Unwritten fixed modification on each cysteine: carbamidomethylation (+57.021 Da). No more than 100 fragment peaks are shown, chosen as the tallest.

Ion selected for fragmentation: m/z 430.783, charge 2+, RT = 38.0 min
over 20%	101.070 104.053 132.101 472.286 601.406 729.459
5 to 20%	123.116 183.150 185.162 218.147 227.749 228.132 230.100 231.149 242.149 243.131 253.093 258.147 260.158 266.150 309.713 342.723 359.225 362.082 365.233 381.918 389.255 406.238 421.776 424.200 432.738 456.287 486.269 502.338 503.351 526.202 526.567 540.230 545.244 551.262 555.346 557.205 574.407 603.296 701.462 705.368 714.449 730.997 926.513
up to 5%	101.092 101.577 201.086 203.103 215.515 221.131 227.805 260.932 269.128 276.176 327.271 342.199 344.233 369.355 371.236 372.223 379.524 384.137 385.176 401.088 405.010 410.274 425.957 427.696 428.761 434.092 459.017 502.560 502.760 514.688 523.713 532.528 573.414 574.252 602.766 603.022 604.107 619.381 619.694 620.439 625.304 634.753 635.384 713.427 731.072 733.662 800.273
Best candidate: KLFLVQL (prob. 95%)
Modified residues: none
Molecular formula: C43H73N9O9
Calculated monoisotopic mass: 859.5531 Da
Bond coverage: 5 of 6
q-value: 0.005
Protein's organism: Homo sapiens
Observed mass: 859.551 Da
Cleavage: one end was not made by the enzyme
Order not fixed by the main ion series: K1-L2
Fragment ions: 132.101 [y1]; 260.158 [y2]; 359.225 [y3]; 619.381 [y5]; 389.255 [b3]; 502.338 [b4]; 601.406 [b5]; 729.459 [b6]; 365.233 [b6(2+)]; 242.149 [y2-18]; 243.131 [y2-17]; 342.199 [y3-17]; 371.236 [b3-18]; 372.223 [b3-17]; 701.462 [a6]; 421.776 [parent-18(2+)]; 101.070 [imm. Q]

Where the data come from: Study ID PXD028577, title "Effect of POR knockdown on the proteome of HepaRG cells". The sample analysed here came from Homo sapiens. Sample conditions: strain: HepaRG; material: differentiated HepaRG cells. The proteins had been digested by trypsin. Tandem mass spectra were obtained on 6550 iFunnel Q-TOF LC/MS.